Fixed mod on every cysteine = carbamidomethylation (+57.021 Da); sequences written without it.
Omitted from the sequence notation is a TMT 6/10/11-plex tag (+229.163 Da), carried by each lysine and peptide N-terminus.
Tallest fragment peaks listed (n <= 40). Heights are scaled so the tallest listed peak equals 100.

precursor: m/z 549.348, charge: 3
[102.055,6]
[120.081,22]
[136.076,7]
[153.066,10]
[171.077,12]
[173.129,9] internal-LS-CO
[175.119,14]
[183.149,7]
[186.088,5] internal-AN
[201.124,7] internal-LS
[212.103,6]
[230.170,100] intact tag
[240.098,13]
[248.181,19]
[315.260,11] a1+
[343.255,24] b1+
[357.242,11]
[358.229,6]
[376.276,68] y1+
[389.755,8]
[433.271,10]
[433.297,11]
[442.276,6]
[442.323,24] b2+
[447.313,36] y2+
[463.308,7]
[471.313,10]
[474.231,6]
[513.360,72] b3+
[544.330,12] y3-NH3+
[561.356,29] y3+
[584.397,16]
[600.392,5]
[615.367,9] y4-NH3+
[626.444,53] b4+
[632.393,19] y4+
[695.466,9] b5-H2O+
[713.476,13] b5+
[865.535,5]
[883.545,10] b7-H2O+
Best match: IVALSTSLANAK, 0.99
Modified residues: only the fixed ones
Elemental formula: C68[13C]8H134N16[15N]2O21
Share of listed intensity explained: 70%
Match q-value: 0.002
Measured neutral mass: 1645.022 Da
Order not shown by the fragments: T6-L8

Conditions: Organism of origin: Emiliania huxleyi. Digestion enzyme: trypsin. Run on Q Exactive HF, fragmented with HCD.